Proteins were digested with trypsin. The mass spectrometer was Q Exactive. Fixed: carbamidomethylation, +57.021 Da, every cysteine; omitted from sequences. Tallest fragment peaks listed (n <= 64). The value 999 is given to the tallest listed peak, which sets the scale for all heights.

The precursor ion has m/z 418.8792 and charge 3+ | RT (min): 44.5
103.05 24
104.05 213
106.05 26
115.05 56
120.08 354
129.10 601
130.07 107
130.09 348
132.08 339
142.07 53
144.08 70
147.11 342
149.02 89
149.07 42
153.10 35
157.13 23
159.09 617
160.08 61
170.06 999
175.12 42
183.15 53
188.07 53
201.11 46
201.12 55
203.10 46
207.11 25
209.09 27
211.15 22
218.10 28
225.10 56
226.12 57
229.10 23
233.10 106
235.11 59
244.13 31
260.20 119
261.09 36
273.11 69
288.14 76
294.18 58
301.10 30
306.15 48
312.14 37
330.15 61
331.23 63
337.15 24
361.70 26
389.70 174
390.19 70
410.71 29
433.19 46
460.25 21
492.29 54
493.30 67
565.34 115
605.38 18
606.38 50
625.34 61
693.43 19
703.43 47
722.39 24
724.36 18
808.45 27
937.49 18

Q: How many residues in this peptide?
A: Residue count: 10.

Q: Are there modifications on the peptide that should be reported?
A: Modifications to report: none.

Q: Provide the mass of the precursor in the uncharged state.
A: 1253.616 Da, the result of (m/z minus 1.00728) times 3.

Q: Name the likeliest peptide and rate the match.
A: {"WMEDKFSALK": "99%"}

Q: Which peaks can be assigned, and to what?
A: y_1 at 147.11, y_2 at 260.20, y_3 at 331.23, y_5 at 565.34, y_6 at 693.43, y_7 at 808.45, y_8 at 937.49, y_1-H2O at 129.10, y_1-NH3 at 130.09, y_4-NH3++ at 201.12, y_8-H2O++ at 460.25, internal FSA-H2O at 288.14, internal FSA at 306.15, M immonium at 104.05, F immonium at 120.08, W immonium at 159.09

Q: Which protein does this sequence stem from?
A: dTDP-4-amino-4,6-dideoxygalactose transaminase (rffA, A0AAE6ITN6, Treponema phagedenis), residues 39 to 48.

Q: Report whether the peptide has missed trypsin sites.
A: The number of missed sites is 1: after K5.

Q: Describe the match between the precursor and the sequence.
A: Expected m/z 418.8778; deviation +3.4 ppm.

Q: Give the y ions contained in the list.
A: y1, y2, y3, y5, y6, y7 and y8.